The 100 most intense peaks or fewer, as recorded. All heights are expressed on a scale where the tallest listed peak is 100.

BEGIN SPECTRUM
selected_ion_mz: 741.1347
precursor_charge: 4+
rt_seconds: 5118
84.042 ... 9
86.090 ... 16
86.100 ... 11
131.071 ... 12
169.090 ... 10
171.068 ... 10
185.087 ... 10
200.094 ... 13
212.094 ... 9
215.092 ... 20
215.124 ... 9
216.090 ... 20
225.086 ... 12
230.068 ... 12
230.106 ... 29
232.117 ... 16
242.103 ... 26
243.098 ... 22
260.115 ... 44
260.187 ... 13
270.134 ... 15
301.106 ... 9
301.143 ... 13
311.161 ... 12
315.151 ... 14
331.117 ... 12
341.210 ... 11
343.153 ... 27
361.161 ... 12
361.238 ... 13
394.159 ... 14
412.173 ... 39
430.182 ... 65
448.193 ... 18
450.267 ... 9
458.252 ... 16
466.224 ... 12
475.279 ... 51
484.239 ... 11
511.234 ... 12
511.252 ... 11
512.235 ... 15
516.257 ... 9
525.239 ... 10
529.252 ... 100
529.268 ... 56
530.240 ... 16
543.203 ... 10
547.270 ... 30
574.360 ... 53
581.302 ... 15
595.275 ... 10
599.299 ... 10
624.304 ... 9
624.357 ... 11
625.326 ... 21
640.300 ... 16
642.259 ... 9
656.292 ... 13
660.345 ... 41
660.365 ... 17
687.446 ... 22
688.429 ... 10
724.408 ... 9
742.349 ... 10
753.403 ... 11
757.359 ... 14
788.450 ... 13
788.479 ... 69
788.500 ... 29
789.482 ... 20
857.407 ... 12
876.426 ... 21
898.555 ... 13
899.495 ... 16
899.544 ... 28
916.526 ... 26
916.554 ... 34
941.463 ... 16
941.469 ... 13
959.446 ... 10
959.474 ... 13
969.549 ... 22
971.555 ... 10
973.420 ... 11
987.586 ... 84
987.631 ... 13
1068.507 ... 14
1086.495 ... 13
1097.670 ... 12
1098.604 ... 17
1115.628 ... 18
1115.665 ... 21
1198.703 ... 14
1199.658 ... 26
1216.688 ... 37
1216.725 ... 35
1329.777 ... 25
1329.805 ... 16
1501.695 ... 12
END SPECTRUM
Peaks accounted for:
y3 +TLK: 361.238
y4 +N: 475.279
y5 +V: 574.360
y6 +I: 687.446
y7 +T: 788.479
y8 +Q: 916.554
y9 +A: 987.586
y10 +Q: 1115.628
y11 +T: 1216.688
y12 +L: 1329.777
b5: 547.270
b6 +I: 660.365
b8 +DT: 876.426
y4-NH3: 458.252
y8-NH3^2: 450.267
y10-NH3: 1098.604
y11-H2O: 1198.703
y11-NH3: 1199.658
b5-H2O: 529.268
b7-H2O: 757.359
b9-H2O: 959.474
b14-H2O: 1501.695
y7 isotope: 789.482
Assignment: (+57.02)-TTTSVIDTTNDAQNLLTQAQTIVNTLK (medium, 65%)
Measured neutral mass: 2960.510 Da

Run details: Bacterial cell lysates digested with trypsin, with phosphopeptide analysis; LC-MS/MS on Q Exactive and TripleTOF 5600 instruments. For digestion, trypsin was used.